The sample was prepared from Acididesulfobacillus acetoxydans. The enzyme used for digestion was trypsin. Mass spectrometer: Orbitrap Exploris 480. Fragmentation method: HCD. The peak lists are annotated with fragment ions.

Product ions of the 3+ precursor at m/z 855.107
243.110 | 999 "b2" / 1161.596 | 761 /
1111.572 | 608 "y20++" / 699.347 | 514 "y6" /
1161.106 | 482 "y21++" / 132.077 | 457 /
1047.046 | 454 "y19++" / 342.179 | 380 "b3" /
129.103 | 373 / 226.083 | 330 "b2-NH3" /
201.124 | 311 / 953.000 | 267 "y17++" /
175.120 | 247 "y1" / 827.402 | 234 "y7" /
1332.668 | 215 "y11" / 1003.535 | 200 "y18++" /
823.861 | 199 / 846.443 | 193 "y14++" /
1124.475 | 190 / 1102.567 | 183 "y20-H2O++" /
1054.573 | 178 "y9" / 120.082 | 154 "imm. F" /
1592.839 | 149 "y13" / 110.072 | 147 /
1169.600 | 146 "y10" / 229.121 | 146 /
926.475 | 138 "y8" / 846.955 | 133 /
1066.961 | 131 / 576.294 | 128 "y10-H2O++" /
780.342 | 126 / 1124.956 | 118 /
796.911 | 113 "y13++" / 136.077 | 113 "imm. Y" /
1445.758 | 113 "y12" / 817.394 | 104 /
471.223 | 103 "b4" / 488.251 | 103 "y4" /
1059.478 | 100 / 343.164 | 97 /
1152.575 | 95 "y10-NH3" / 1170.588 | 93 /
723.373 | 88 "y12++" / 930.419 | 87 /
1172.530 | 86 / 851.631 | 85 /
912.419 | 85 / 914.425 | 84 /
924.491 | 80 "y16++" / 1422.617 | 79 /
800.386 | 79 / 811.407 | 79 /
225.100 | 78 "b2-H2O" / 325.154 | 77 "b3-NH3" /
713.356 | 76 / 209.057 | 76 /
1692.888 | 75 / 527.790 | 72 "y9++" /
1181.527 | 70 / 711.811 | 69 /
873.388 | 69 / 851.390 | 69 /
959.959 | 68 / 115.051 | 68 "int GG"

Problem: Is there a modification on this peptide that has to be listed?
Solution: Negative.

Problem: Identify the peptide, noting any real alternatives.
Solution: NQVESTGGVVFLYDKVQPNPTDR (99%)
Looks chimeric with: DLNYDKYFLDGSENVSHSEEYNSHNTWR (4+), giving b2 229.121, b3 343.164, y5 713.356, y6 800.386, b7 912.419, y7 914.425, y11 1422.617